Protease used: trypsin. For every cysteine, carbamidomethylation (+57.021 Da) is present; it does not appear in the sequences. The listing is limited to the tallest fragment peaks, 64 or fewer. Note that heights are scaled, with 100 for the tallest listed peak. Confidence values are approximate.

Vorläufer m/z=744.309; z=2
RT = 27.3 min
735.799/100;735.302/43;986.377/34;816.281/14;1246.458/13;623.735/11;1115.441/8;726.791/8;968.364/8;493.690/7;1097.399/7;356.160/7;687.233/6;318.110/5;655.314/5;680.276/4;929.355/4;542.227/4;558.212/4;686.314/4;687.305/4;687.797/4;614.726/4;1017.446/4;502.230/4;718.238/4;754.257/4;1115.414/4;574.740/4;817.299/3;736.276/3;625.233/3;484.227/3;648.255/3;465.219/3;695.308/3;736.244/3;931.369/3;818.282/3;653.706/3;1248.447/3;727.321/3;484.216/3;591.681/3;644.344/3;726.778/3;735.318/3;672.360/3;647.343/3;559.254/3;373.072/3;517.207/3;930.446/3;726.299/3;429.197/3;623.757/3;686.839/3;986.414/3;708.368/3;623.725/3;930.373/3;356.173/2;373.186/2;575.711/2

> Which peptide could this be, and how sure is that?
{"QLMEGLEY[Phospho]CHK": "very strong, 99%"}

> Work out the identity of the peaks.
internal-MEG at 318.11 | b3-NH3 at 356.16 | b3 at 373.19 | internal-EGLE at 429.20 | b4-H2O at 484.23 | y7 2+ at 493.69 | b4 at 502.23 | b5-NH3 at 542.23 | y8 2+ at 558.21 | b5 at 559.25 | y9-H2O 2+ at 614.73 | y9 2+ at 623.74 | b6-NH3 at 655.31 | y10 2+ at 680.28 | y4 at 687.23 | p-H3PO4 2+ at 695.31 | p-H2O 2+ at 735.30 | p-NH3 2+ at 735.80 | y5 at 816.28 | y6 at 929.36 | y7-H2O at 968.36 | y7 at 986.38 | y8-H2O at 1097.40 | y8 at 1115.41 | y9 at 1246.46

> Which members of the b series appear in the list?
b3, b4 and b5.